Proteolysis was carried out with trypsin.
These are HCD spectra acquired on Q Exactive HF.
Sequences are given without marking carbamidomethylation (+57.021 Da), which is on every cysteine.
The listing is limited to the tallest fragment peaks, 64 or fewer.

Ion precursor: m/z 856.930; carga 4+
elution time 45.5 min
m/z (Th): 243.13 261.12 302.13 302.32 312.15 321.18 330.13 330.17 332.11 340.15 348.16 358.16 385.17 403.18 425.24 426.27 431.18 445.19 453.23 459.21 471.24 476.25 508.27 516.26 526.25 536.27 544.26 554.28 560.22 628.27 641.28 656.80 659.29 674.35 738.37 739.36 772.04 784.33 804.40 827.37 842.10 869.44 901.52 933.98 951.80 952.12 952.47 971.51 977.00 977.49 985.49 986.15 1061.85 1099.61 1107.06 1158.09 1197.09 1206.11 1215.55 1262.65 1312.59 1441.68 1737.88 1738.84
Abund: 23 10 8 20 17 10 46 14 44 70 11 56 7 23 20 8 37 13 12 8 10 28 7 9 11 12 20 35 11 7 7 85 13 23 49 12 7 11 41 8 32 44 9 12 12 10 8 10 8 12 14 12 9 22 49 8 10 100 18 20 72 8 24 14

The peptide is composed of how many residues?
30 amino acid residues.

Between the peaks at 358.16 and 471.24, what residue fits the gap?
Delta = 113.08; match: leucine or isoleucine (L/I) (residue mass 113.08).

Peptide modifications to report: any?
No, none to report.

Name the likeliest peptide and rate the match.
ELDLTDDVLPTPYSKPSIKPPQYAQCFSSK [99%]

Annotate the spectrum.
243.13 b2
261.12 int(PY)
321.18 y3
330.13 int(DDV)
330.17 a3
332.11 int(TDD)
340.15 b3-H2O
348.16 int(PYS)
358.16 b3
425.24 int(DVLP)
426.27 int(KPSI)
431.18 int(TDDV)
445.19 int(DLTD)
453.23 b4-H2O
471.24 b4
476.25 int(PYSK)
554.28 b5-H2O
628.27 y5
656.80 y11++
674.35 int(PTPYSK)
738.37 y19+++
772.04 y20+++
784.33 b7-H2O
804.40 y21+++
827.37 y7
842.10 y22+++
869.44 y15++
951.80 y25+++
977.00 y17++
977.49 y17++ 13C
985.49 y26+++
1107.06 y19++
1197.09 y21-H2O++
1206.11 y21++
1215.55 y10
1262.65 y22++
1312.59 y11
1737.88 y15

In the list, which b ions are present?
b2, b3 and b4.